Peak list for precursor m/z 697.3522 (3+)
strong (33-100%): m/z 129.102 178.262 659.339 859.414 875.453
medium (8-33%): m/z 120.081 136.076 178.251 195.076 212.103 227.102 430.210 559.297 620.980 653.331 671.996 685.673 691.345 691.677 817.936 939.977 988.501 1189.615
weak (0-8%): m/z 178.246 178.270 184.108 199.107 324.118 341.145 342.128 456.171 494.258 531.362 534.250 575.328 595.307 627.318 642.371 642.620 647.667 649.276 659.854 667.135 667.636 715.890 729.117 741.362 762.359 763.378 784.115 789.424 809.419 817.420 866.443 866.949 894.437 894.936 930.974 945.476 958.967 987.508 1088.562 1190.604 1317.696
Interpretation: NPEDGFIKTTKPLDREET (0.99)
Modifications: none
Formula: C90H144N24O33
Theoretical neutral mass: 2089.0328 Da
Mass error: +1.0 ppm
Matched intensity: 60%
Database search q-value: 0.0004
Source protein: Cadherin-11 (CDH11, P55287)
Residues: 434-451
Protein's organism: Homo sapiens
Order taken from the database: R15-T18
Peaks accounted for: 859.414 y7; 659.339 y17^3; 875.453 y15^2; 691.677 p-NH3^3; 939.977 y16^2; 817.936 y14^2; 430.210 y7^2; 691.345 p-H2O^3; 212.103 b2; 988.501 y17^2; 120.081 imm. F; 227.102 int(PE); 195.076 b2-NH3; 341.145 b3; 930.974 y16-H2O^2; 1088.562 y9; 987.508 y8; 762.359 y6; 866.949 y15-H2O^2+i; 715.890 y12^2; 534.250 y4; 199.107 int(PE-CO); 184.108 a2; 324.118 b3-NH3; 866.443 y15-H2O^2; 342.128 int(PED); 494.258 y8^2; 456.171 b4; 595.307 y10^2; 809.419 y14-NH3^2; 1317.696 y11; 649.276 y5; 789.424 y13^2

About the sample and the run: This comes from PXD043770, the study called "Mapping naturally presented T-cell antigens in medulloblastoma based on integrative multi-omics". The biological material was derived from Homo sapiens. Digestion: none; peptides measured without protease treatment. The instrument in this experiment was Orbitrap Fusion Lumos; ions were fragmented by HCD.